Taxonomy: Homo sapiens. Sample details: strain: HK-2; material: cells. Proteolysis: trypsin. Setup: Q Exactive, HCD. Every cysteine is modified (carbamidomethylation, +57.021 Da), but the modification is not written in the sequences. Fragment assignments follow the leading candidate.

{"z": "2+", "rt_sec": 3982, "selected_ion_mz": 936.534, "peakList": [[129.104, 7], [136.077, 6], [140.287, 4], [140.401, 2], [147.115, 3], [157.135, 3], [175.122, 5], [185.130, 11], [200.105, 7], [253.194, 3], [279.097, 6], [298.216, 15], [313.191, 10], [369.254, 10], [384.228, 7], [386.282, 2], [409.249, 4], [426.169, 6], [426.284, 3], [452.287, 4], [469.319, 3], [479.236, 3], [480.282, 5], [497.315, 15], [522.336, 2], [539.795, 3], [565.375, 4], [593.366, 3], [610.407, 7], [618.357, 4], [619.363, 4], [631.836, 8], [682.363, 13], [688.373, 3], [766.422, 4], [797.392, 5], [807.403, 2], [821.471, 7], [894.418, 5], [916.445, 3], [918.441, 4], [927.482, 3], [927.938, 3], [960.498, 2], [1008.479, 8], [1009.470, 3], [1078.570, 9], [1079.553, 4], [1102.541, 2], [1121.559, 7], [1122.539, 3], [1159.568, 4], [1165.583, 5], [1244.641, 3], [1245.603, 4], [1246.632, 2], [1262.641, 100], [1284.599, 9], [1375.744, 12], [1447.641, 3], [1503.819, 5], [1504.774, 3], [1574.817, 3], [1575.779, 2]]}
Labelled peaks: 175.12 = y1 +R | 682.36 = y5 | 797.39 = y6 +D | 1078.57 = y9 +PAI | 539.80 = y9(2+) | 1165.58 = y10 +S | 1262.64 = y11 +P | 631.84 = y11(2+) | 1375.74 = y12 +L | 688.37 = y12(2+) | 1503.82 = y13 +Q | 1574.82 = y14 +A | 185.13 = b2 +AL | 298.22 = b3 +I | 369.25 = b4 +A | 497.32 = b5 +Q | 610.41 = b6 +L | 1244.64 = y11-H2O | 1245.60 = y11-NH3 | 480.28 = b5-NH3 | 593.37 = b6-NH3 | 157.14 = a2 | 469.32 = a5 | 200.11 = internal-AQ | 313.19 = internal-IAQ
Suggested sequence: ALIAQLPSPAIDHEQLR
How sure: secure, 99%
Modified residues: none | Intensity explained: 63% | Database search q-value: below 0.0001 | Protein: Microtubule-actin cross-linking factor 1, isoforms 6/7 (MACF1, O94854) | Organism: Homo sapiens